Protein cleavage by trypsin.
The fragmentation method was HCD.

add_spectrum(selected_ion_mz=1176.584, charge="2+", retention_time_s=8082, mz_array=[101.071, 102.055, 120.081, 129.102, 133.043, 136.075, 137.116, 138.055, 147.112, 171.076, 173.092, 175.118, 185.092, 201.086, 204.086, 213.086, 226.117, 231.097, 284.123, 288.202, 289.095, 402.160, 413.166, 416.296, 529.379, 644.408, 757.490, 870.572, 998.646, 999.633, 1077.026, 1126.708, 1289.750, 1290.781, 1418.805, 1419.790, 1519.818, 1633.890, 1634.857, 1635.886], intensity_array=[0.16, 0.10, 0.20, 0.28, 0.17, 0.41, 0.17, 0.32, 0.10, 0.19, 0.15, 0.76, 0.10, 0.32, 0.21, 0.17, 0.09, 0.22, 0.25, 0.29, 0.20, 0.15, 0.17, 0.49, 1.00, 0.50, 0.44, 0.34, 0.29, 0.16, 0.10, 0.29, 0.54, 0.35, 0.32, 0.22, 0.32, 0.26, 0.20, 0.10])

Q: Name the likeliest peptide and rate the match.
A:
1. AETEC(+57.02)QNTEYQQLLDIKIR (prob. 0.99)

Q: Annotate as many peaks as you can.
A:
101.071 imm. Q
102.055 imm. E
133.043 imm. C(cam)
136.075 imm. Y
173.092 a2+
175.118 y1+
201.086 b2+
213.086 int ET-H2O
231.097 int ET
284.123 b3-H2O+
288.202 y2+
289.095 int C(+57.02)Q
413.166 b4-H2O+
416.296 y3+
529.379 y4+
644.408 y5+
757.490 y6+
870.572 y7+
998.646 y8+
1126.708 y9+
1289.750 y10+
1418.805 y11+
1633.890 y13+

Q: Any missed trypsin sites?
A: The missed-cleavage count is 1, with no cut after K17.